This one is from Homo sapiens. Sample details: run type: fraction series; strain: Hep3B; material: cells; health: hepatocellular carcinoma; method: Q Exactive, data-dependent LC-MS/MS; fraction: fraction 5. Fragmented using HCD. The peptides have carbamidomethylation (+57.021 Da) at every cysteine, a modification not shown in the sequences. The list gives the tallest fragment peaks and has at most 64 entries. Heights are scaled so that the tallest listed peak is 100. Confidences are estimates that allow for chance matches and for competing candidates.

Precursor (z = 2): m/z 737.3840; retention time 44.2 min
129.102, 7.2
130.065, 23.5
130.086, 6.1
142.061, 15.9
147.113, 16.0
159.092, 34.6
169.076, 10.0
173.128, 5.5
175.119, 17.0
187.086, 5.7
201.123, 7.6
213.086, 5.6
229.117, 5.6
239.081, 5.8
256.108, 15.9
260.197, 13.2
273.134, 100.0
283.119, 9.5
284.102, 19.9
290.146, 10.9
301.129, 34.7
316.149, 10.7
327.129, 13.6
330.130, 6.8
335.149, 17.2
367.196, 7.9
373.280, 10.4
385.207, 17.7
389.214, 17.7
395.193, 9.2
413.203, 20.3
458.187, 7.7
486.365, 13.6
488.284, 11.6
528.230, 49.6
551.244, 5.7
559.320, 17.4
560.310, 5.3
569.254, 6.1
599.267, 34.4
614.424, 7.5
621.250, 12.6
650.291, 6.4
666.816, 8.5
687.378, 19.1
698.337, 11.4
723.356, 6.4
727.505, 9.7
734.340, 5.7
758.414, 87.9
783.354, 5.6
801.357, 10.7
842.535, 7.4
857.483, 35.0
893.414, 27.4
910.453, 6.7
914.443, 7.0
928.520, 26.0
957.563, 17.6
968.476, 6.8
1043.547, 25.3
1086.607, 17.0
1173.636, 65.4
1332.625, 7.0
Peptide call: Q[+0.9840]TSLDAVAQAVVDR
Estimated confidence: 0.90
Runners-up: QTSLDAVAQAVVDR isolated at M+1 (0.05)
The 1 Da shift has two readings: isotope or deamidation.
Modifications: deamidation on Q1; Elemental formula: C61H104N18O24; Monoisotopic mass: 1472.7471 Da; Error: +4.3 ppm; Backbone bonds with an ion: 10 of 13; Protein: TGF-beta-activated kinase 1 and MAP3K7-binding protein 1 (TAB1, Q15750); Protein positions: 320-333; Species: Homo sapiens; Precursor neutral mass: 1472.753 Da
Assigned peaks, taking the likeliest candidate:
m/z 758.41: y7
m/z 528.23: b5-H2O
m/z 857.48: y8
m/z 599.27: b6-H2O
m/z 928.52: y9
m/z 1043.55: y10
m/z 413.20: b4-H2O
m/z 687.38: y6
m/z 385.21: AVVD internal
m/z 389.21: y3
m/z 559.32: y5
m/z 175.12: y1
m/z 488.28: y4
m/z 698.34: b7-H2O
m/z 290.15: y2
m/z 316.15: SLD internal
m/z 968.48: b10-H2O
m/z 213.09: b2-H2O
Likely co-fragmented peptide: NWSEDDLQLLIK [z=2] - y1 147.11, y2 260.20, b2 301.13, y3 373.28, y4 486.37, y5 614.42, y6 727.51, y7 842.54, y8 957.56, y9 1086.61, y10 1173.64